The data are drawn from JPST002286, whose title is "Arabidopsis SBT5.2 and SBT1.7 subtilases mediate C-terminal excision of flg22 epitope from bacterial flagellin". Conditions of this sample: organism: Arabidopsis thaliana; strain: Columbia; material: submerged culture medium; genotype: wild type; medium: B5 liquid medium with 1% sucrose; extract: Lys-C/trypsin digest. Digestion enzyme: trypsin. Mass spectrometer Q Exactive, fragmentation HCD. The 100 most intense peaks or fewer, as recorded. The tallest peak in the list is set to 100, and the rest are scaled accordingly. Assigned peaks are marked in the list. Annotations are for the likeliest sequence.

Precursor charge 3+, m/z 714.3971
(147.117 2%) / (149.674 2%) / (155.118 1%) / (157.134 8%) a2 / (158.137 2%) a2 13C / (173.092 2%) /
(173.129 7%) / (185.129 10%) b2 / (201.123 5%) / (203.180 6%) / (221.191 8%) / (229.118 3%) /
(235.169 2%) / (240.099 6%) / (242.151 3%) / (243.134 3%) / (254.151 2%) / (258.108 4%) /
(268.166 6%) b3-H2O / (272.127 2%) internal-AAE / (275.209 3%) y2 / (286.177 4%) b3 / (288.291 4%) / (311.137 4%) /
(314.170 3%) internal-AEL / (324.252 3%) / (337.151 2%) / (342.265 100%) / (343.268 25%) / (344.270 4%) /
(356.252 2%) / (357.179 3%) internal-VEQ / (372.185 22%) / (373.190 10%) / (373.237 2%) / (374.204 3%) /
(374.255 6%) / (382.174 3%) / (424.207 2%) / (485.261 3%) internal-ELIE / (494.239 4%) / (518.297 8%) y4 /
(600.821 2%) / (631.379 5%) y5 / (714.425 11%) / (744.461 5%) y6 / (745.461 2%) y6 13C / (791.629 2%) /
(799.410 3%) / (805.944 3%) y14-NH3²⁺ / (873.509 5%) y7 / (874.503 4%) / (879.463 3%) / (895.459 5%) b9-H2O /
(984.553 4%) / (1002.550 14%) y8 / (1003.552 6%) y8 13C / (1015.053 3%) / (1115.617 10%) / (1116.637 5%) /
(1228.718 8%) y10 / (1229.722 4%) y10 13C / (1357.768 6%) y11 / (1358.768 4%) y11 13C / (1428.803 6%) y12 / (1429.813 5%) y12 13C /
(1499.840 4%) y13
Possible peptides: {"IATVEQAAELIEELINEKK": "99%"}
Modified residues: none; Chemical formula: C94H161N23O33; Precursor mass error: +3.2 ppm; Intensity explained: 31%; Backbone bonds with an ion: 12 of 18; From protein: Acyl carrier protein 1, chloroplastic (ACP1, P11829); Neutral mass: 2140.169 Da; Order not shown by the fragments: I1-A2, V4-Q6, N16-E17